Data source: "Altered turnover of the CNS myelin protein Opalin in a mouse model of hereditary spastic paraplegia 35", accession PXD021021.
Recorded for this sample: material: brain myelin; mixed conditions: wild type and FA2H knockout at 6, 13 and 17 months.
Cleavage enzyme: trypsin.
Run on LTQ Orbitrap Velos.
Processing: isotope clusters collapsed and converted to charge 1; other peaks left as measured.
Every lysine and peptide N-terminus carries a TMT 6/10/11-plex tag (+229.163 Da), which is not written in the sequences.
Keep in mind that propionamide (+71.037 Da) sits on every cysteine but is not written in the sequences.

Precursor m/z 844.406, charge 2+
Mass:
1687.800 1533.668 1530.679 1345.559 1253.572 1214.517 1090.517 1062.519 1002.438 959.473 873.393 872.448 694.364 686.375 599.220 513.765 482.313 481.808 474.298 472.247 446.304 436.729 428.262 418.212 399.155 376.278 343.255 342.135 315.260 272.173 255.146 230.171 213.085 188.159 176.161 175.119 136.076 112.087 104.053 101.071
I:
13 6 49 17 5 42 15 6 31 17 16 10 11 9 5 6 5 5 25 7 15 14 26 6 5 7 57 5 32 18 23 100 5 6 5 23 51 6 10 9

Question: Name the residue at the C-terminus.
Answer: Arginine, i.e. R.

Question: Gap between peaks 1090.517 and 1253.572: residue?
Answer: The match is tyrosine (Y): gap 163.055, residue mass 163.063.

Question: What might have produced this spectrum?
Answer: LMPDEGSMYYPR
Confidence: high, 99%
Other possibilities: none close

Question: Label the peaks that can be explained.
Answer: whole tag 230.17; b1 343.26; immonium Y 136.08; y10 1214.52; a1 315.26; y8 1002.44; b2 474.30; y2-NH3 255.15; y1 175.12; y2 272.17; b7 959.47; y11 1345.56; y7 873.39; a2 446.30; b8 1090.52; precursor 1687.80; immonium M 104.05; b6 872.45; b4 686.38; y3-NH3 418.21; a8 1062.52; immonium R-NH3 112.09; internal PD 213.09; b9 1253.57; internal PDEG 399.16

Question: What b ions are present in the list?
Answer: b1, b2, b4, b6, b7, b8 and b9.

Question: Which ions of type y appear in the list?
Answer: y1, y2, y7, y8, y10 and y11.

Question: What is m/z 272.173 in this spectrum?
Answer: The signal at m/z 272.173 corresponds to y2, namely the last 2 residues (PR), charge 1+.